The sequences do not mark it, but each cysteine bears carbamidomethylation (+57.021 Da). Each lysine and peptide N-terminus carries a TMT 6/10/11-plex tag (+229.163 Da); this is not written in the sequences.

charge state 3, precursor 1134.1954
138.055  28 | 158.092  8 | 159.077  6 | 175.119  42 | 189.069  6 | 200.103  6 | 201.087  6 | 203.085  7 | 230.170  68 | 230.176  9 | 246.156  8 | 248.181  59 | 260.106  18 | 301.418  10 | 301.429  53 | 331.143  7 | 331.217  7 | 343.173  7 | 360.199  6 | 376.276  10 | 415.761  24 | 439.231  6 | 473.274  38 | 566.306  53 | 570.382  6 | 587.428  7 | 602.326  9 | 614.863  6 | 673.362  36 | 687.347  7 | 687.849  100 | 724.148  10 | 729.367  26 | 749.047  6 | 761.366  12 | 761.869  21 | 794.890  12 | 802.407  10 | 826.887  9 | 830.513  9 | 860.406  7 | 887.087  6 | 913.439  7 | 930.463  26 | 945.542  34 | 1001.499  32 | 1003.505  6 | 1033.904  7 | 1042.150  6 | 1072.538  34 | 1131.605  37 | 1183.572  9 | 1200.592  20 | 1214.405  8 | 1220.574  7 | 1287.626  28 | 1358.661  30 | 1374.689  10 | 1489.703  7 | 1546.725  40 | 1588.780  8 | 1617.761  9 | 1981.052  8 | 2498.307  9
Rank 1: KQDDADQDM[Oxidation]MMAGMASQAAQEAELNAR (prob. 95%)
Monoisotopic mass: 3399.5569 Da; Error: +2.2 ppm; Intensity explained: 69%; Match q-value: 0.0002; From protein: Laminin subunit gamma-1 (Lamc1, P02468); Protein positions: 1476-1502; Species: Mus musculus; Precursor neutral mass: 3399.564 Da; Order taken from the database: Q2-D3, A5-D6, Q7-D8, E23-L24
Matched peaks:
  687.85 b8^2+
  230.17 cleaved tag
  566.31 b6^2+
  175.12 y1
  1546.73 y15
  1131.61 b6
  673.36 y6
  1072.54 y10
  945.54 b4
  1001.50 y9
  1358.66 y13
  1287.63 y12
  930.46 y8
  415.76 b3^2+
  761.87 b9^2+ iso1
  1200.59 y11
  260.11 internal MAG
  761.37 b9^2+
  1374.69 b8
  802.41 y7
  1183.57 y11-NH3
  1617.76 y16
  830.51 b3
  602.33 y5
  826.89 b10^2+
  158.09 y1-NH3
  246.16 y2
  1489.70 y14
  331.14 internal AGMA
  203.09 internal MA
  913.44 y8-NH3
  343.17 y3-NH3
  587.43 b1
  159.08 internal AS
  201.09 internal EA
  360.20 y3
  189.07 internal GM
  200.10 internal QA

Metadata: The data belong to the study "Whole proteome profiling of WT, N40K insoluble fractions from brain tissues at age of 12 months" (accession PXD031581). Origin (species): Mus musculus. The sample: run type: fraction series; material: hippocampus; time: 12 months of age; extract: RIPA-insoluble fraction (8 M urea, 2% SDS); tmt mix: wild type and N40K transgenic; fraction: 28. Proteins were cut into peptides with trypsin. The instrument was Q Exactive HF, and the fragmentation method was HCD.